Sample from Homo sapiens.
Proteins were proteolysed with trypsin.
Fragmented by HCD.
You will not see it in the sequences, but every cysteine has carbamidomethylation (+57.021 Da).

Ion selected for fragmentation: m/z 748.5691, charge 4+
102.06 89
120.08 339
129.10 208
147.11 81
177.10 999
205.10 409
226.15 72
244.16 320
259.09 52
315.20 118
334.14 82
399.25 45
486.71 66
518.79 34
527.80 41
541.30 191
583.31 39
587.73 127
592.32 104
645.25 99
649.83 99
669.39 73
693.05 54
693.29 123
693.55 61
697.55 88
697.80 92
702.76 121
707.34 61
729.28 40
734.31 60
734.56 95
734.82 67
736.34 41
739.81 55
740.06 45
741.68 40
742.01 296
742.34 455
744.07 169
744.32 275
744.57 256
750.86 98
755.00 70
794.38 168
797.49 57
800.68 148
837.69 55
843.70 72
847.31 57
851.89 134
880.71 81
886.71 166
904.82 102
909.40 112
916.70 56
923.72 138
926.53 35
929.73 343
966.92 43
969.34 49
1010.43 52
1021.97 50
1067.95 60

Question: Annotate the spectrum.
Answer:
y1	147.11
y2	244.16
y3	315.20
y5	541.30
y6	669.39
y7	797.49
y7 2+	399.25
y8	926.53
y9 2+	527.80
y10 2+	592.32
y11 2+	649.83
y12 2+	707.34
y13 2+	750.86
y14 2+	794.38
y15 2+	851.89
y16 2+	909.40
y17 2+	966.92
y18 2+	1010.43
y19 2+	1067.95
y20 3+	755.00
y21 3+	800.68
y22 3+	843.70
y23 3+	886.71
y24 3+	929.73
y24 4+	697.55
y25 4+	734.31
b2	205.10
b3	334.14
b6	729.28
b8 2+	486.71
b10 2+	587.73
b11 2+	645.25
b12 2+	702.76
b15 2+	847.31
b16 2+	904.82
b17 2+	969.34
b24 3+	916.70
y1-H2O	129.10
y2-H2O	226.15
y9-H2O 2+	518.79
y10-H2O 2+	583.31
y13-NH3 2+	742.34
a2	177.10
prec-H2O 4+	744.07
prec-NH3 4+	744.32
EE internal	259.09
imm(E)	102.06
imm(F)	120.08
y24 4+ iso1	697.80
y25 4+ iso1	734.56
y25 4+ iso2	734.82
prec-NH3 4+ iso1	744.57

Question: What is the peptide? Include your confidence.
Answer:
1) GFEEEHKDSDDDSSDDEQEKKPEAPK | 99%